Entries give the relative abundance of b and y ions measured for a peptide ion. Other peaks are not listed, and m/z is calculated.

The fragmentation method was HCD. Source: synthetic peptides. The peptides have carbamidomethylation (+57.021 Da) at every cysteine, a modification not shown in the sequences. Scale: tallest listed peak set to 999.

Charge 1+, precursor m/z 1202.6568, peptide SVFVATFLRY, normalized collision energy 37
187.108 380 b(2)+
334.176 999 b(3)+
338.182 70 y(2)+
433.245 370 b(4)+
451.266 50 y(3)+
504.282 110 b(5)+
598.335 80 y(4)+
605.329 60 b(6)+
699.382 50 y(5)+
752.398 20 b(7)+
770.420 40 y(6)+
865.482 20 b(8)+
869.488 30 y(7)+
1016.556 20 y(8)+
1021.583 120 b(9)+

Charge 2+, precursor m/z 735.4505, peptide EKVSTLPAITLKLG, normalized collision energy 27
189.123 120 y(2)+
258.145 360 b(2)+
317.218 400 y(3)+
357.213 799 b(3)+
430.302 120 y(4)+
444.245 120 b(4)+
520.803 40 b(10)++
531.350 280 y(5)+
545.293 80 b(5)+
641.392 160 b(12)++
644.434 80 y(6)+
658.377 440 b(6)+
670.929 120 y(13)++
697.935 480 b(13)++
812.524 999 y(8)+
826.467 40 b(8)+
925.608 200 y(9)+
939.551 160 b(9)+
1026.656 160 y(10)+
1040.599 120 b(10)+
1113.688 599 y(11)+
1153.683 240 b(11)+
1212.756 480 y(12)+

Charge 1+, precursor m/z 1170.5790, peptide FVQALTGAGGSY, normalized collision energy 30
247.144 220 b(2)+
269.113 80 y(2)+
375.203 999 b(3)+
383.156 120 y(4)+
446.240 909 b(4)+
511.215 160 y(6)+
559.324 210 b(5)+
612.262 370 y(7)+
660.372 170 b(6)+
717.393 120 b(7)+
725.346 120 y(8)+
788.430 140 b(8)+

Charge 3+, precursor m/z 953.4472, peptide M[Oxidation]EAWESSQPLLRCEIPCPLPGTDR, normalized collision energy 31
175.119 390 y(1)+
277.085 869 b(2)+
290.146 20 y(2)+
348.122 999 b(3)+
448.215 20 y(4)+
506.748 60 y(9)++
534.202 100 b(4)+
545.268 360 y(5)+
663.244 80 b(5)+
750.276 30 b(6)+
755.405 400 y(7)+
785.877 110 y(13)++
842.419 70 y(14)++
898.961 40 y(15)++
915.435 70 y(8)+
947.487 609 y(16)++
1011.517 100 y(17)++
1012.488 819 y(9)+
1055.033 250 y(18)++
1098.549 679 y(19)++
1125.572 100 y(10)+
1163.070 609 y(20)++
1254.615 30 y(11)+
1256.110 619 y(21)++
1291.628 310 y(22)++
1356.149 30 y(23)++
1414.645 40 y(12)+
1570.746 30 y(13)+
1683.831 20 y(14)+

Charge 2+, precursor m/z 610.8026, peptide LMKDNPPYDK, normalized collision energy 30
147.113 347 y(1)+
245.132 139 b(2)+
262.140 222 y(2)+
425.203 55 y(3)+
480.236 180 b(8)++
488.254 153 b(4)+
488.740 999 y(8)++
522.256 222 y(4)+
554.261 555 y(9)++
602.297 430 b(5)+
619.309 985 y(5)+
699.349 42 b(6)+
733.352 402 y(6)+
848.378 791 y(7)+
959.466 153 b(8)+
976.473 943 y(8)+
1074.492 125 b(9)+
1107.514 222 y(9)+

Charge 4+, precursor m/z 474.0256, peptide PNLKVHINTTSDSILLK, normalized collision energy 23
147.113 250 y(1)+
187.144 60 y(3)++
212.103 90 b(2)+
243.686 60 y(4)++
260.197 270 y(2)+
287.202 70 y(5)++
306.184 20 b(8)+++
325.187 60 b(3)+
339.866 50 b(9)+++
344.716 60 y(6)++
345.208 40 b(6)++
373.281 999 y(3)+
373.549 50 b(10)+++
388.232 90 y(7)++
401.750 50 b(7)++
438.755 20 y(8)++
440.902 50 b(12)+++
458.772 310 b(8)++
469.912 80 b(13)+++
486.365 320 y(4)+
509.296 599 b(9)++
545.302 30 b(15)+++
559.819 280 b(10)++
573.397 509 y(5)+
599.347 20 y(16)+++
603.336 160 b(11)++
660.849 470 b(12)++
688.424 500 y(6)+
704.365 629 b(13)++
760.907 100 b(14)++
775.456 859 y(7)+
802.493 40 b(7)+
876.504 20 y(8)+

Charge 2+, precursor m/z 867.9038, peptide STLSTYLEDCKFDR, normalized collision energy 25
175.119 300 y(1)+
189.087 200 b(2)+
290.146 110 y(2)+
302.171 170 b(3)+
389.203 170 b(4)+
437.214 210 y(3)+
490.251 60 b(5)+
565.309 80 y(4)+
623.282 180 y(9)++
653.314 80 b(6)+
673.806 340 y(10)++
717.322 819 y(11)++
725.340 450 y(5)+
766.398 50 b(7)+
773.864 789 y(12)++
824.388 130 y(13)++
840.367 480 y(6)+
895.441 20 b(8)+
969.409 849 y(7)+
1010.468 80 b(9)+
1082.494 999 y(8)+
1170.498 50 b(10)+
1245.557 769 y(9)+
1346.604 410 y(10)+
1433.637 539 y(11)+
1445.662 30 b(12)+
1546.721 90 y(12)+
1560.689 130 b(13)+

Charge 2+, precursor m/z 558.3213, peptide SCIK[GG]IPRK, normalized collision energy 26
147.113 90 y(1)+
248.070 739 b(2)+
303.214 100 y(2)+
361.154 110 b(3)+
400.267 999 y(3)+
434.790 370 y(6)++
513.351 470 y(4)+
514.805 380 y(7)++
603.292 200 b(4)+
716.376 340 b(5)+
755.489 939 y(5)+
868.573 669 y(6)+

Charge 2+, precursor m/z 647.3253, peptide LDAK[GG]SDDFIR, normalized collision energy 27
175.119 110 y(1)+
229.118 230 b(2)+
288.203 40 y(2)+
300.155 60 b(3)+
435.271 110 y(3)+
497.751 250 y(7)++
533.270 679 y(8)++
542.293 170 b(4)+
550.298 90 y(4)+
590.783 330 y(9)++
629.325 310 b(5)+
665.325 170 y(5)+
744.352 20 b(6)+
752.357 999 y(6)+
859.379 20 b(7)+
994.495 190 y(7)+
1006.448 20 b(8)+
1065.532 160 y(8)+
1119.532 30 b(9)+
1180.559 80 y(9)+

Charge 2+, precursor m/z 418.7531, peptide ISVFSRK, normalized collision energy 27
147.113 10 y(1)+
201.123 330 b(2)+
269.161 40 y(4)++
300.192 20 b(3)+
303.214 10 y(2)+
318.695 310 y(5)++
362.211 509 y(6)++
390.246 170 y(3)+
537.314 759 y(4)+
636.383 709 y(5)+
690.393 20 b(6)+
723.415 999 y(6)+

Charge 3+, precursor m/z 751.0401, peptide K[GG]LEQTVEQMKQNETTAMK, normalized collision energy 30
147.113 150 y(1)+
278.153 150 y(2)+
349.190 90 y(3)+
356.229 180 b(2)+
450.238 60 y(4)+
461.719 20 y(8)++
471.748 20 b(7)++
485.272 150 b(3)+
525.766 80 y(9)++
551.286 100 y(5)+
591.286 40 y(10)++
613.330 60 b(4)+
655.316 70 y(11)++
680.328 50 y(6)+
714.378 70 b(5)+
719.837 170 y(12)++
729.375 30 b(11)++
769.371 130 y(13)++
794.371 150 y(7)+
813.446 90 b(6)+
819.895 250 y(14)++
850.917 40 b(13)++
883.924 220 y(15)++
922.430 230 y(8)+
942.489 70 b(7)+
948.445 999 y(16)++
987.483 60 b(16)++
1004.988 320 y(17)++
1050.525 180 y(9)+
1070.548 60 b(8)+
1181.565 90 y(10)+
1201.588 40 b(9)+
1309.624 50 y(11)+
1438.667 60 y(12)+